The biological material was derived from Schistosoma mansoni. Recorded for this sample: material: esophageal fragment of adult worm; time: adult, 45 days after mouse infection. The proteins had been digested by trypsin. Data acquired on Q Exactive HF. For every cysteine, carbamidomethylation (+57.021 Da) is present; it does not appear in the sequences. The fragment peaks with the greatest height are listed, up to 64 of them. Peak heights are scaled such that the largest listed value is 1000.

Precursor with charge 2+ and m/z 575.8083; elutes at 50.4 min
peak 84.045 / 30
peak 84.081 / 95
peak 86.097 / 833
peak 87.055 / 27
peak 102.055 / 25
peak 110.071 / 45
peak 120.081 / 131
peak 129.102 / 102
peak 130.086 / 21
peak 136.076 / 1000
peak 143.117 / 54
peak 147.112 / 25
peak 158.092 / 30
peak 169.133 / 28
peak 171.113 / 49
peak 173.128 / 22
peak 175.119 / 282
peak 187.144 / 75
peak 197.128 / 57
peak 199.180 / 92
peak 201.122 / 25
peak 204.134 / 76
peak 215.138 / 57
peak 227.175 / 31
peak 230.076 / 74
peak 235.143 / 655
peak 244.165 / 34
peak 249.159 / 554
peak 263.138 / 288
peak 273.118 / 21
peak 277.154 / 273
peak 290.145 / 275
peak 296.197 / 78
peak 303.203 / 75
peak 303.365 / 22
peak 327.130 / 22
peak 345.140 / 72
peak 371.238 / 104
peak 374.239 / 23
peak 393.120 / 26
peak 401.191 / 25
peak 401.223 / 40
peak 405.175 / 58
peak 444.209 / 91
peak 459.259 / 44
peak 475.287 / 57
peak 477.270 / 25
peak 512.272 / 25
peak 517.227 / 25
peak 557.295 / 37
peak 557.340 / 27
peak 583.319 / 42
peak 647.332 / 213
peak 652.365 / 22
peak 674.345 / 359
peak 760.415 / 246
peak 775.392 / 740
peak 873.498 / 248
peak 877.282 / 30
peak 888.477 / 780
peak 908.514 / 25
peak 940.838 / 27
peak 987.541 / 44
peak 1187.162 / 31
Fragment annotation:
- 86.097: imm. L/I
- 136.076: imm. Y
- 143.117: internal GI-CO
- 158.092: y1-NH3
- 171.113: internal GI
- 173.128: internal TV-CO
- 175.119: y1
- 187.144: internal IT-CO
- 197.128: internal IT-H2O
- 201.122: internal TV
- 215.138: internal IT
- 235.143: a2
- 263.138: b2
- 273.118: y2-NH3
- 290.145: y2
- 405.175: y3
- 459.259: b4-H2O
- 477.270: b4
- 674.345: y6
- 775.392: y7
- 888.477: y8
- 987.541: y9
Sequence: YVITVGIDDR (confidence 0.99)
Modifications: none | Calculated mass: 1149.6030 Da | Explained intensity: 64% | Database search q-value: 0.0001 | Neutral mass: 1149.602 Da
Likely also present: YIIIGDTAVGK, 2+, precursor 575.33. Ions: y1 147.112, y2 204.134, b2 277.154, y3 303.203, y4 374.239, y5 475.287, y7 647.332, y8 760.415, y9 873.498